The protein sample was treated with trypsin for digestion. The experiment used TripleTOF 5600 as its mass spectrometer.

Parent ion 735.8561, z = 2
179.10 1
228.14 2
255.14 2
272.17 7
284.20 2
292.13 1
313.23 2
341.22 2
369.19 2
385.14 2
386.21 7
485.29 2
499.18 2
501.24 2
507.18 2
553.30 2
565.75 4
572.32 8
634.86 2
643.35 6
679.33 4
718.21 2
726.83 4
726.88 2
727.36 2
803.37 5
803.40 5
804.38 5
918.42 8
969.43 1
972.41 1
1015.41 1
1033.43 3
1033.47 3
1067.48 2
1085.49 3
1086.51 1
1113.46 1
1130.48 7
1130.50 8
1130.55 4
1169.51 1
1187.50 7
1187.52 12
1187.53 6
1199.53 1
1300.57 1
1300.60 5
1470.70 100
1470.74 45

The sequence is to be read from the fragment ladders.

Precursor m/z 735.8561, charge 2+, neutral mass 1469.698 Da.

y ions: C-terminus first, starting mass water plus a proton (19.018):
y2 272.17: +253.15 = a mass that would fit P + R
y3 386.21: +114.04 = N
y4 485.29: +99.08 = V
y5 572.32: +87.03 = S
y6 643.35: +71.03 = A
y7 803.37: +160.02 = C(+57.02)
y8 918.42: +115.05 = D
y9 1033.43: +115.01 = D
y10 1130.48: +97.05 = P
y12 1300.60: +170.12 = a mass that would fit A + V, or G + L/I
Step from the last y ion to MH+: 170.10 = a mass that would fit A + V, or G + L/I

The b ions, taken from the N-terminus, build up from a proton (1.007):
b? 284.20: +283.19 = a gap (residues unknown)
b? 341.22: +57.02 = G
b? 553.30: +212.08 = a mass that would fit D + P
b? 1085.49: +532.19 = a gap (residues unknown)
b? 1199.53: +114.04 = N
Gap between the last b ion and the whole peptide (MH+, less water): 253.16 = a mass that would fit P + R

The complement of y 1300.60 lies 113.09 from b 284.20: L/I

These steps get as far as [170.10]LGPDDC(+57.02)ASVN[253.15], leaving the gaps open. Leu and Ile weigh the same, so both are written L.

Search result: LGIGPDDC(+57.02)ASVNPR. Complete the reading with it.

Gap 170.10 -> LG (170.106)
Gap 253.15 -> PR (253.154)
Its calculated mass is 1469.693 Da, and the precursor gives 1469.698.

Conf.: 99%
Matched peaks: 1470.70 = precursor, 1187.52 = y11, 918.42 = y8, 572.32 = y5, 272.17 = y2, 386.21 = y3, 1130.48 = y10, 643.35 = y6, 1300.60 = y12, 803.37 = y7, 565.75 = y10++, 1033.43 = y9, 1085.49 = b11, 255.14 = y2-NH3, 485.29 = y4, 369.19 = y3-NH3, 553.30 = b6, 1067.48 = b11-H2O, 228.14 = int. GIG, 284.20 = b3, 341.22 = b4, 1015.41 = y9-H2O, 1113.46 = y10-NH3, 1169.51 = y11-H2O, 1199.53 = b12